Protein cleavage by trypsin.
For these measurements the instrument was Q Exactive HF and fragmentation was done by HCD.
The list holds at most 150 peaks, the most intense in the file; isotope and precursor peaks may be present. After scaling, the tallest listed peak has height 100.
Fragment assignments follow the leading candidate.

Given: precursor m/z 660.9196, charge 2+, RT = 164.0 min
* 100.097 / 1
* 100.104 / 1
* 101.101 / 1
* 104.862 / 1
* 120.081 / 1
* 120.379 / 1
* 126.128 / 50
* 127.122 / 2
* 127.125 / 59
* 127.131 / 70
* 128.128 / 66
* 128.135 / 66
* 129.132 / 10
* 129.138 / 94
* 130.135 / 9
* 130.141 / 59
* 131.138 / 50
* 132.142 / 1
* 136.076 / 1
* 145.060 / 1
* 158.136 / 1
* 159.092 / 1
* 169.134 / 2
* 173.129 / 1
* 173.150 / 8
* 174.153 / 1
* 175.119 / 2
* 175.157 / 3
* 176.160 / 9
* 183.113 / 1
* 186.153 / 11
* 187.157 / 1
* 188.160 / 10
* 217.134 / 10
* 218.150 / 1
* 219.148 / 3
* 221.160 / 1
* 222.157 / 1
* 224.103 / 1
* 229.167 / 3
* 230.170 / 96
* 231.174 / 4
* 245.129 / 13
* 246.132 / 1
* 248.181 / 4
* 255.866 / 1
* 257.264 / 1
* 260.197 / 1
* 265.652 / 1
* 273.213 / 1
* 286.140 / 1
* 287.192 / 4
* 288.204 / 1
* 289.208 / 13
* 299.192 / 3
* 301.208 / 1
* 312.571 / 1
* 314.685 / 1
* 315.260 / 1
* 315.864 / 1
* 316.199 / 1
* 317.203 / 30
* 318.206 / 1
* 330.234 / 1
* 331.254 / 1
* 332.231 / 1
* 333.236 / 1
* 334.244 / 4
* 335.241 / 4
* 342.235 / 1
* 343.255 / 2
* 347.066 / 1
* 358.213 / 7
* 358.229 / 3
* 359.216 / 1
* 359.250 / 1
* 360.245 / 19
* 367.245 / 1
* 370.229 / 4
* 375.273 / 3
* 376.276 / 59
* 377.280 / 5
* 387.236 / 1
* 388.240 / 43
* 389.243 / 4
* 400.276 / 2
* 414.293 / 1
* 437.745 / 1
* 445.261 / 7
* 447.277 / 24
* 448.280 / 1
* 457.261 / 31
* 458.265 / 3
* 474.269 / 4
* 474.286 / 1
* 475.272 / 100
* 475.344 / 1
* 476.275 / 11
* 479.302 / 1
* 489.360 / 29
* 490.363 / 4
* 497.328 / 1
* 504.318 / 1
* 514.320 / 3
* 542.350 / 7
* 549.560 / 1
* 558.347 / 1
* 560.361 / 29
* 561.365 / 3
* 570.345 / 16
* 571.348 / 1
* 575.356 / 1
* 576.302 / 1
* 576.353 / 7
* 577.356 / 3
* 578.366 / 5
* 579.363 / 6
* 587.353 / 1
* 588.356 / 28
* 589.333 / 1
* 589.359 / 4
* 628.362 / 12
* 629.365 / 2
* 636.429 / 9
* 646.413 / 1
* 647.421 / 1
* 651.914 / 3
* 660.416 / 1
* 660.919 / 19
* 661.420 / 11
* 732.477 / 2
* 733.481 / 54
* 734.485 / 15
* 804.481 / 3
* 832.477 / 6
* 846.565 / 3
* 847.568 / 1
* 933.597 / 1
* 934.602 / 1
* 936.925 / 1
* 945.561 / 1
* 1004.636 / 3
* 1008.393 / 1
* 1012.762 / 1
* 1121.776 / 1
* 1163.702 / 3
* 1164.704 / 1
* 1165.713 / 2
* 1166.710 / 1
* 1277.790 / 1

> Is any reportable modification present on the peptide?
Yes, modified as follows: a TMT 6/10/11-plex tag on the N-terminus and a TMT 6/10/11-plex tag on K8.

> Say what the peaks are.
b3 = 475.272; cleaved tag = 230.170; tag reporter = 129.138; tag reporter = 127.131; tag reporter = 128.128; tag reporter = 128.135; tag reporter = 127.125; y1 = 376.276; tag reporter = 130.141; y4 = 733.481; tag reporter = 131.138; tag reporter = 126.128; b2 = 388.240; b3-H2O = 457.261; b1 = 317.203; y2 = 489.360; a4 = 560.361; b4 = 588.356; a3 = 447.277; precursor++ = 660.919; a2 = 360.245; b4-H2O = 570.345; y4 isotope = 734.485; a1 = 289.208; int(PF) = 245.129; precursor++ isotope = 661.420; b3 isotope = 476.275; int(PF-CO) = 217.134; tag reporter = 129.132; tag reporter = 130.135; y3 = 636.429; int(IPF) = 358.213; b6 = 832.477; y1 isotope = 377.280; b2-H2O = 370.229; b2 isotope = 389.243; b4 isotope = 589.359; y2 isotope = 490.363; cleaved tag isotope = 231.174; a6 = 804.481; y5 = 846.565; precursor-H2O++ = 651.914; b3-H2O isotope = 458.265; a4 isotope = 561.365; y7 = 1004.636; tag reporter = 127.122; b4-H2O isotope = 571.348; b1 isotope = 318.206; b7 = 945.561; int(PF) isotope = 246.132; y6 isotope = 934.602; y1-NH3 = 359.250; a3 isotope = 448.280; immonium F = 120.081; y6 = 933.597; tag reporter isotope = 132.142; y5 isotope = 847.568; int(IPF) isotope = 359.216; y4++ = 367.245

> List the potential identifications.
1. [TMT6plex]-SASIPFLK[TMT6plex] - near certain

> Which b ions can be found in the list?
b1, b2, b3, b4, b6 and b7.

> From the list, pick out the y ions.
y1, y2, y3, y4, y5, y6 and y7.

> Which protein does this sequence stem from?
Uncharacterized protein (EMIHUDRAFT_102665, R1DSI4), residues 1222 to 1229; the same sequence is also encoded elsewhere (other genes: 1).

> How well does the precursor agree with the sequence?
The expected m/z is 660.9182, making the error +2.1 ppm.